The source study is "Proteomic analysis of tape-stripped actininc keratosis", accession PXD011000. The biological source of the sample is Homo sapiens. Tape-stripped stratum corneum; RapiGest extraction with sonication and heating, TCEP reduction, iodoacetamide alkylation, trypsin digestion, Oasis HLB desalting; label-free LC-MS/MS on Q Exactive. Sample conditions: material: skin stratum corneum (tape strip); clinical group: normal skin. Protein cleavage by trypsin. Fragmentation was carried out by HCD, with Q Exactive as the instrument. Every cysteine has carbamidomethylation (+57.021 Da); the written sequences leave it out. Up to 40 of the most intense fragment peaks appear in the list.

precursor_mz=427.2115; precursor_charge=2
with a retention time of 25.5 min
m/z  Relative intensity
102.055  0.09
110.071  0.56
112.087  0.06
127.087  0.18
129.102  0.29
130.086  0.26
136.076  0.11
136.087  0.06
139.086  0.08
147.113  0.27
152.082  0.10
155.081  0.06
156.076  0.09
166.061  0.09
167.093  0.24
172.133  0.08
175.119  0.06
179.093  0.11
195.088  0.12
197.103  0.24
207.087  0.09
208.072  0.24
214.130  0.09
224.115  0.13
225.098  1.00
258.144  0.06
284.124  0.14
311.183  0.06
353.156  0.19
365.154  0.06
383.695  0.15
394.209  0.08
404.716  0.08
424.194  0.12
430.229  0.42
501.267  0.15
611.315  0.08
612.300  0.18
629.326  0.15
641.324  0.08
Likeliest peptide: SHQAPGEK
Conf.: firm, 99%
Close rivals: none
Mods: none; Theoretical neutral mass: 852.4090 Da; Precursor error: -0.6 ppm; Explained intensity: 70%; Bonds covered: 5 of 7; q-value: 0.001; Taxon: Homo sapiens; Residues the ladder does not order: P5-E7
Peaks accounted for: y1 147.113; y4 430.229; y5 501.267; y6 629.326; y7++ 383.695; b2 225.098; b3 353.156; b4 424.194; y1-H2O 129.102; y1-NH3 130.086; y2-H2O 258.144; y6-H2O 611.315; y6-NH3 612.300; b2-H2O 207.087; a2 197.103; int(PG-CO) 127.087; int(PG) 155.081; int(PGE) 284.124; imm(E) 102.055; imm(H) 110.071